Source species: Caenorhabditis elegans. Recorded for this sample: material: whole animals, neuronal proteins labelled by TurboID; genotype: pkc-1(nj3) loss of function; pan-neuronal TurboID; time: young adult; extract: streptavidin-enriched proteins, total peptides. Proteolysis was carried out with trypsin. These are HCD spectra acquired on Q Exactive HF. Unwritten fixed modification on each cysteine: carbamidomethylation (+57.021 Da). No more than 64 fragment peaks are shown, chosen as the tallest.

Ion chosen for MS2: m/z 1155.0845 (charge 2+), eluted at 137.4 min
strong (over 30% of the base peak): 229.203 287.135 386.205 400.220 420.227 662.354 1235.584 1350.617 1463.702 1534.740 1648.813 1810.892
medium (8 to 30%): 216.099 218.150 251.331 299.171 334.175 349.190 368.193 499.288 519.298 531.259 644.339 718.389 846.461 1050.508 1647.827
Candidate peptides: {"ISQAVYLALDNACTAAQVAMAK": 0.99}
Explained intensity: 86%
Cleavages seen: 13 of 21
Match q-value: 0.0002
Protein match: Acetyl-CoA carboxylase (pod-2, H2L0M0)
Location: 1316-1337
Taxon: Caenorhabditis elegans
Measured neutral mass: 2308.154 Da
Fragment annotation:
218.150 → y2
349.190 → y3
420.227 → y4
519.298 → y5
718.389 → y7
1050.508 → y10
1235.584 → y12
1350.617 → y13
1463.702 → y14
1534.740 → y15
1647.827 → y16
1810.892 → y17
400.220 → b4
499.288 → b5
662.354 → b6
846.461 → b8
644.339 → b6-H2O
216.099 → int SQ
287.135 → int SQA
299.171 → int QAV
334.175 → int AVY
386.205 → int SQAV